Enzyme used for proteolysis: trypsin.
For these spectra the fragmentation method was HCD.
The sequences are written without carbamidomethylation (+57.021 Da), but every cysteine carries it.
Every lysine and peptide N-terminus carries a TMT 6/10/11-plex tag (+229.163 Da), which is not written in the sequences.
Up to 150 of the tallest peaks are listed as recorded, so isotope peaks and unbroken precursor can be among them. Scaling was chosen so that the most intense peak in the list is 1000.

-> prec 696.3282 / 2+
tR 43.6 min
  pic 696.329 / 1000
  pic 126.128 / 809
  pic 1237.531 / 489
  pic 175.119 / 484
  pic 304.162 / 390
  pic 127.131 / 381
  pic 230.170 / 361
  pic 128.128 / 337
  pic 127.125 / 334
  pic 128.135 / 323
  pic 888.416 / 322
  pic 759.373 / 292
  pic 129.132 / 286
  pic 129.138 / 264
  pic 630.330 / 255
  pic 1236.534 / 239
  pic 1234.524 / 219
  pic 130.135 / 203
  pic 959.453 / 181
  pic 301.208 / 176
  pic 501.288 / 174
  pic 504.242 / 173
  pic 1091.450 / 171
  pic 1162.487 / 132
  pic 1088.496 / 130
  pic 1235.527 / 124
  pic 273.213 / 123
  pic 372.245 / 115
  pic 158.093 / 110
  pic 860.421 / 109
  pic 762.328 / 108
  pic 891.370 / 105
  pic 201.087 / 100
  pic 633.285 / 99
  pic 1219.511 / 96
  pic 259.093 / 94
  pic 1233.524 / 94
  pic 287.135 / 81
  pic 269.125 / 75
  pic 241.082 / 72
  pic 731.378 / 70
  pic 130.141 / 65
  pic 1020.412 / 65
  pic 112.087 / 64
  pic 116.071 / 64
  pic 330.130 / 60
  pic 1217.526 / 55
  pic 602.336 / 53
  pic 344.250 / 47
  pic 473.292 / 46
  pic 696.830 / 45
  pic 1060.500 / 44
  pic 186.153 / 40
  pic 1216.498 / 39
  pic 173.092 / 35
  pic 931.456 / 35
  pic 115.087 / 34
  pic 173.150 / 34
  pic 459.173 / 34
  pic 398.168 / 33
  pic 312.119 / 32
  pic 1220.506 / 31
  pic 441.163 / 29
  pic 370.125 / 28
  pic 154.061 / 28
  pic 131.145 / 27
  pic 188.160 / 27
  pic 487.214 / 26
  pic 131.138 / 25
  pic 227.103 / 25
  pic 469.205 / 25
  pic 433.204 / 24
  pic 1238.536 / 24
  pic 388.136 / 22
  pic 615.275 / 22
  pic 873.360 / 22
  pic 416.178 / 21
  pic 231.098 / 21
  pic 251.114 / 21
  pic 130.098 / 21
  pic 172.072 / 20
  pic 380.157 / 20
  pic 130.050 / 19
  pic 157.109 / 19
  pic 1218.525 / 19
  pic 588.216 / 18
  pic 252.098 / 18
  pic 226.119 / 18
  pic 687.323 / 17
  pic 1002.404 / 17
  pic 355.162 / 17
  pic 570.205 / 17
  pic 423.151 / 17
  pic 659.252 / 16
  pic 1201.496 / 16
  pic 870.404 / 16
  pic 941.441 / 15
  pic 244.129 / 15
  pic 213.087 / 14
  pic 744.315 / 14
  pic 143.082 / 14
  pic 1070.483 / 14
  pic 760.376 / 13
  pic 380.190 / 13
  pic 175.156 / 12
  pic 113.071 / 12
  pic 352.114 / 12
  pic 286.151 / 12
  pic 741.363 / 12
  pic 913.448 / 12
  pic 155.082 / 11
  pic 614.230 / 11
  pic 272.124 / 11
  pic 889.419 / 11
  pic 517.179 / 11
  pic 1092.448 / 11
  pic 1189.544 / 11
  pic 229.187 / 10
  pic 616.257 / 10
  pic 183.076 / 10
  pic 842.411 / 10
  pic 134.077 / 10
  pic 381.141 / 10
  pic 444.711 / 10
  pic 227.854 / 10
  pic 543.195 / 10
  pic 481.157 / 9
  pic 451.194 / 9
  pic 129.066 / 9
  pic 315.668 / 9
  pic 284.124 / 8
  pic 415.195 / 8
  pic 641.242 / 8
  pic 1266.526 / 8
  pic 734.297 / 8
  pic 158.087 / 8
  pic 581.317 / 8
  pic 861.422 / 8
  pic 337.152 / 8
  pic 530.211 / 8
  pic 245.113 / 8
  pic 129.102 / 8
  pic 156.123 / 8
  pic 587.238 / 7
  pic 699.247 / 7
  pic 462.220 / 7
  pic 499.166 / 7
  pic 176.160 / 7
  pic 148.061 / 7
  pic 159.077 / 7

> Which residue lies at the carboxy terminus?
Arginine (R)

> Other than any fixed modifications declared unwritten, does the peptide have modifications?
No.

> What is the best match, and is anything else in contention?
1) AAEEEEAEER: high

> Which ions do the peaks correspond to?
y1 at 175.119 | y2 at 304.162 | y3 at 433.204 | y4 at 504.242 | y5 at 633.285 | y6 at 762.328 | y7 at 891.370 | y8 at 1020.412 | y9 at 1091.450 | b1 at 301.208 | b2 at 372.245 | b3 at 501.288 | b4 at 630.330 | b5 at 759.373 | b6 at 888.416 | b7 at 959.453 | b8 at 1088.496 | y1-H2O at 157.109 | y1-NH3 at 158.093 | y2-H2O at 286.151 | y2-NH3 at 287.135 | y3-H2O at 415.195 | y3-NH3 at 416.178 | y4-NH3 at 487.214 | y5-H2O at 615.275 | y5-NH3 at 616.257 | y6-H2O at 744.315 | y7-H2O at 873.360 | y8-H2O at 1002.404 | b5-H2O at 741.363 | b6-H2O at 870.404 | b7-H2O at 941.441 | b8-H2O at 1070.483 | a1 at 273.213 | a2 at 344.250 | a3 at 473.292 | a4 at 602.336 | a5 at 731.378 | a6 at 860.421 | a7 at 931.456 | a8 at 1060.500 | prec-H2O 2+ at 687.323 | prec 2+ at 696.329 | AE-CO internal at 173.092 | AE-H2O internal at 183.076 | AE internal at 201.087 | EE-CO internal at 231.098 | EE-H2O internal at 241.082 | EE internal at 259.093 | AEE-H2O internal at 312.119 | AEE internal at 330.130 | EEE-H2O internal at 370.125 | EEE internal at 388.136 | AEEE internal at 459.173 | EEEE internal at 517.179 | immonium R-NH3 at 112.087 | whole tag at 230.170 | reporter ion at 126.128 | reporter ion at 127.125 | reporter ion at 127.131 | reporter ion at 128.128 | reporter ion at 128.135 | reporter ion at 129.132 | reporter ion at 129.138 | reporter ion at 130.135 | reporter ion at 130.141 | reporter ion at 131.138 | reporter ion at 131.145 | prec 2+ iso1 at 696.830 | b5 iso1 at 760.376 | a6 iso1 at 861.422 | b6 iso1 at 889.419 | y9 iso1 at 1092.448

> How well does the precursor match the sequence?
The calculated value is m/z 696.3280, and the resulting error is +0.2 ppm.